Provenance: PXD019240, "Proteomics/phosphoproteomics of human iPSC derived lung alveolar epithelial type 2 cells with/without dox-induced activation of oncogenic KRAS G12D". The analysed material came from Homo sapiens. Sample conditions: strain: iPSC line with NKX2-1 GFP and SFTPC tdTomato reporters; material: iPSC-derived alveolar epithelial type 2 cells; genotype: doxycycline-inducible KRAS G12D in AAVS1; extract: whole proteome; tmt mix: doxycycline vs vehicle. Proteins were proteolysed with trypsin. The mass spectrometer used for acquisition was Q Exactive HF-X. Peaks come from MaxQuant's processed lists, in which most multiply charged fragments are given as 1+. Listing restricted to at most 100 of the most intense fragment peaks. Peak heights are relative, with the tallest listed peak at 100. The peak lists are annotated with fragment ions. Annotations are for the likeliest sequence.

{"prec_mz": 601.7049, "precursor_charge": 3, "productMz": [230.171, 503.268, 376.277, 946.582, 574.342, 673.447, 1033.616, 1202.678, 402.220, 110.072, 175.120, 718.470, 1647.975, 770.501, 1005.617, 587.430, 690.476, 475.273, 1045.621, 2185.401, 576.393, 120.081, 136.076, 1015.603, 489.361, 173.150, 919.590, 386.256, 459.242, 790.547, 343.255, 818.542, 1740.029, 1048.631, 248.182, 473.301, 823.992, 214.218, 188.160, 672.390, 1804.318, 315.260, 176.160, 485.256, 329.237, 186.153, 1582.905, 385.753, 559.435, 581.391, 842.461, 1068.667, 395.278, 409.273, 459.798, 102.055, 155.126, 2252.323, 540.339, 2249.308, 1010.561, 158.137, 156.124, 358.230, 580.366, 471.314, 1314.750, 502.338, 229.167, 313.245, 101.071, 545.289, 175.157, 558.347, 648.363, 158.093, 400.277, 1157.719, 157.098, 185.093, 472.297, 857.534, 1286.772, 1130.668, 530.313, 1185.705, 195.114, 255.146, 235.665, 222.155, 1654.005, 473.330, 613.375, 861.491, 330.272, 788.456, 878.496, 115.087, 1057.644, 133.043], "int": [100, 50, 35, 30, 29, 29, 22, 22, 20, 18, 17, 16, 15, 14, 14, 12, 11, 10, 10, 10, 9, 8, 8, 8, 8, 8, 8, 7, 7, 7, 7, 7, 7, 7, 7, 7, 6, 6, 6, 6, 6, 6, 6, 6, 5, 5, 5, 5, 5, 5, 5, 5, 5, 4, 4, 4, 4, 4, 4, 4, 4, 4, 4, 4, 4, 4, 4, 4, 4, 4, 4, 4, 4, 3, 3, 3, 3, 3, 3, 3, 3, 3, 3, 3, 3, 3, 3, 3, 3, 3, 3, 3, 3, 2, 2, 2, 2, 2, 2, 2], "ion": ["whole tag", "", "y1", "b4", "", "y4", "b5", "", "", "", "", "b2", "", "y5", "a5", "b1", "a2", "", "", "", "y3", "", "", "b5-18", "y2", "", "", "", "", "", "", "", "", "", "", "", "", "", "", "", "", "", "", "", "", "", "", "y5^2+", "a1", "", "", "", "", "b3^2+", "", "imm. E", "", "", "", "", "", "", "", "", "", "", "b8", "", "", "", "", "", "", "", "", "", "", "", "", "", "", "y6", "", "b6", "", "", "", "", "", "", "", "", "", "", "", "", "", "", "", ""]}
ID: [+229.1629]-K[+229.1629]MVESPPSLK[+229.1629] (prob. 99%)
Mods: a TMT 6/10/11-plex tag on the N-terminus, a TMT 6/10/11-plex tag on K1 and a TMT 6/10/11-plex tag on K10 | Molecular formula: C73[13C]12H146N15[15N]3O21S | Monoisotopic mass: 1802.0944 Da | Error: -0.9 ppm | Matched intensity: 40% | From protein: GDP-Man:Man(3)GlcNAc(2)-PP-Dol alpha-1,2-mannosyltransferase (ALG11, Q2TAA5) | Location: 329-338 | Organism: Homo sapiens | Order not shown by the fragments: none